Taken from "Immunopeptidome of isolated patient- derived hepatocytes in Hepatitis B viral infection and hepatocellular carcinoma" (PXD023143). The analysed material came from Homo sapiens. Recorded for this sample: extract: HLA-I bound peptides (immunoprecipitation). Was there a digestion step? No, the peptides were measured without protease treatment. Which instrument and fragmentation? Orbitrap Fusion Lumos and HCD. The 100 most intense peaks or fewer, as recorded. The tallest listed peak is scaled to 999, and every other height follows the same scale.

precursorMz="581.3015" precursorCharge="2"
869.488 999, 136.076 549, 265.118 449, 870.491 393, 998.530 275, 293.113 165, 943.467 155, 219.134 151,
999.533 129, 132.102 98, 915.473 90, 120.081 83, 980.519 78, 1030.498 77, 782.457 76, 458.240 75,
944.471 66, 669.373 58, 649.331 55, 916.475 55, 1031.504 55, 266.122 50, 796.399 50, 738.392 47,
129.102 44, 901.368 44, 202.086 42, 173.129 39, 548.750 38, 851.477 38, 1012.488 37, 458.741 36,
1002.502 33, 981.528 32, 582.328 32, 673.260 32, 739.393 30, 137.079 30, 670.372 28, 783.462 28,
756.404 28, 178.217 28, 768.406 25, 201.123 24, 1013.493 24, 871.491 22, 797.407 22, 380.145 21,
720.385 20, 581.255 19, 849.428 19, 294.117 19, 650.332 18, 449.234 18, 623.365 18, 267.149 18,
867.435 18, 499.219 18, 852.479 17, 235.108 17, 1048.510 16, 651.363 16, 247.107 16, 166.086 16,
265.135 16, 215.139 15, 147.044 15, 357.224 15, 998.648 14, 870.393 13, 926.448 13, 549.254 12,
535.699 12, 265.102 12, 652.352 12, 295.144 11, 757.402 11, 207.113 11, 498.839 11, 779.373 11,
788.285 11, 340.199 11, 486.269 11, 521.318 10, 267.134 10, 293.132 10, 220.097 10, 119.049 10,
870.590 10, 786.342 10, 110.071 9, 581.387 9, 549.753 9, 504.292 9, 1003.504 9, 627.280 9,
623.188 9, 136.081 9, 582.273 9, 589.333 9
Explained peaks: 132.102 = y1, 219.134 = y2, 669.373 = y5, 782.457 = y6, 869.488 = y7, 998.530 = y8, 293.113 = b2, 380.145 = b3, 649.331 = b5, 796.399 = b6, 943.467 = b7, 1030.498 = b8, 201.123 = y2-H2O, 651.363 = y5-H2O, 851.477 = y7-H2O, 980.519 = y8-H2O, 779.373 = b6-NH3, 926.448 = b7-NH3, 1012.488 = b8-H2O, 265.118 = a2, 768.406 = a6, 915.473 = a7, 1002.502 = a8, 207.113 = int(FS-CO), 235.108 = int(FS), 267.149 = int(FF-CO), 295.144 = int(FF), 357.224 = int(SLR), 486.269 = int(ESLR), 504.292 = int(SLRF), 120.081 = immonium F, 136.076 = immonium Y, 137.079 = immonium Y M+1, 266.122 = a2 M+1, 294.117 = b2 M+1, 650.332 = b5 M+1, 670.372 = y5 M+1, 783.462 = y6 M+1, 797.407 = b6 M+1, 852.479 = y7-H2O M+1, 870.491 = y7 M+1, 871.491 = y7 M+2, 916.475 = a7 M+1, 944.471 = b7 M+1, 981.528 = y8-H2O M+1, 999.533 = y8 M+1, 1003.504 = a8 M+1, 1013.493 = b8-H2O M+1, 1031.504 = b8 M+1
Top candidate: YESLRFFSL (prob. 0.99)
Molecular formula: C56H80N12O15 | Precursor neutral mass: 1160.588 Da | Stretches of unproven order: none